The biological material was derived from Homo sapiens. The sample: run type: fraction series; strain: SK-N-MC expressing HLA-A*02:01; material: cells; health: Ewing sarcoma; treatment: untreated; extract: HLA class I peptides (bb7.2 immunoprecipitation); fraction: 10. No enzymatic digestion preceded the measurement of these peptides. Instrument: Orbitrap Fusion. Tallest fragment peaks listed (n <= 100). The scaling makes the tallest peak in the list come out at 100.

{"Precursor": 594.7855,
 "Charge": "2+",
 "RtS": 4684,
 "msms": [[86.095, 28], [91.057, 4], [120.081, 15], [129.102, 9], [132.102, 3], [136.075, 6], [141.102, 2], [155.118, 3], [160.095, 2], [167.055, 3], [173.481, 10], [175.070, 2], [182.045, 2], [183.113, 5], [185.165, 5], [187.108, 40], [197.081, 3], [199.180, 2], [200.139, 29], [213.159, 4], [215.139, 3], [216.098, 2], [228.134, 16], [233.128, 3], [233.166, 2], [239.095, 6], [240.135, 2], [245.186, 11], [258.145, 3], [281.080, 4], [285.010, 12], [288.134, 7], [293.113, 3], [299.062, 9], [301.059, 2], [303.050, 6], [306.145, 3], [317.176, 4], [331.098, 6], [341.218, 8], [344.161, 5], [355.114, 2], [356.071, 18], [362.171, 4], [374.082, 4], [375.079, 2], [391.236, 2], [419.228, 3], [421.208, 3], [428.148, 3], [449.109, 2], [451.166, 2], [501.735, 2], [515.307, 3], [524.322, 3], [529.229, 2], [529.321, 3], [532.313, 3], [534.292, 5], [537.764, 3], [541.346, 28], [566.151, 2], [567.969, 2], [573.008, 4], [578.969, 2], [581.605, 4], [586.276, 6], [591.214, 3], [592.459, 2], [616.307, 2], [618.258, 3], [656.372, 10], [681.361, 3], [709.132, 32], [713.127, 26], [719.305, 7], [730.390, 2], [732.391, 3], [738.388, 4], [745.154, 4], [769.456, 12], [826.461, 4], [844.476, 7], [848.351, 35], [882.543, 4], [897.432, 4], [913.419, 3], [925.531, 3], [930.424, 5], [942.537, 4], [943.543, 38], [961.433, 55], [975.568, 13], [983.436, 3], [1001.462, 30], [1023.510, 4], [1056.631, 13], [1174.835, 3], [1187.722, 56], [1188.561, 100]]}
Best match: NLLEKYFDM(+15.99)
How sure: 0.99
Next best: -
PTMs: oxidation on M9 | Calculated monoisotopic mass: 1187.5533 Da | Share of listed intensity explained: 37% | Cleavages seen: 8 of 8 | Protein: Phosphatidylinositol-binding clathrin assembly protein (PICALM, Q13492) | Precursor neutral mass: 1187.556 Da | Order not fixed by the main ion series: none
Explained peaks: 281.080 [y2], 428.148 [y3], 591.214 [y4], 719.305 [y5], 848.351 [y6], 961.433 [y7], 537.764 [y8(2+)], 228.134 [b2], 341.218 [b3], 1023.510 [b8], 897.432 [y7-CH4SO], 200.139 [a2], 586.276 [prec-NH3(2+)], 1188.561 [prec], 421.208 [int EKY], 534.292 [int LEKY], 86.095 [imm. L/I], 120.081 [imm. F], 136.075 [imm. Y]